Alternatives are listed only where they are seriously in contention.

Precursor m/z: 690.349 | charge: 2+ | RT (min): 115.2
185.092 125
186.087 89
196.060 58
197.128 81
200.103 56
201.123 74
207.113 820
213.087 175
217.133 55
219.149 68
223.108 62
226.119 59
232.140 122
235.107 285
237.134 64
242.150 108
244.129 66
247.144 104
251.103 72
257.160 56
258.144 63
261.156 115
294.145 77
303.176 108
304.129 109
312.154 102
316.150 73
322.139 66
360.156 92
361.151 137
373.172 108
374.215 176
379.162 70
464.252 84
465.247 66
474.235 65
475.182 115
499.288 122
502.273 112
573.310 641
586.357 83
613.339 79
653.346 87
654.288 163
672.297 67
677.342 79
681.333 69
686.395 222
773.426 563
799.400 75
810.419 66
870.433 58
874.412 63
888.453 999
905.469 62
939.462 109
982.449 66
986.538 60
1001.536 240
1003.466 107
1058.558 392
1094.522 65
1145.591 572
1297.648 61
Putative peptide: SFSGLDSIAQAAGR - 99%
Chemical formula: C58H94N18O21; Monoisotopic mass: 1378.6841 Da; Matched intensity: 65%; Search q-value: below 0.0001; Protein match: CRISPR-associated helicase Cas3 (CT1135, Q8KDB9); Location: 466-479; Protein's organism: Chlorobaculum tepidum; Order not shown by the fragments: S1-F2, G13-R14
Peak assignments: 200.103: AQ internal | 201.123: SI internal | 207.113: a2 | 232.140: y2 | 235.107: b2 | 258.144: SGL internal | 294.145: a3 | 303.176: y3 | 304.129: b3-H2O | 316.150: LDS internal | 322.139: b3 | 361.151: b4-H2O | 373.172: SGLD internal | 374.215: y4 | 379.162: b4 | 474.235: b5-H2O | 502.273: y5 | 573.310: y6 | 686.395: y7 | 773.426: y8 | 888.453: y9 | 1001.536: y10 | 1058.558: y11 | 1145.591: y12

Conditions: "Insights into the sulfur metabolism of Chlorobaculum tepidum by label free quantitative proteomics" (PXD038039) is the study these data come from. The sample was obtained from Chlorobaculum tepidum TLS. The protein sample was treated with trypsin for digestion. Fragmentation mode: HCD.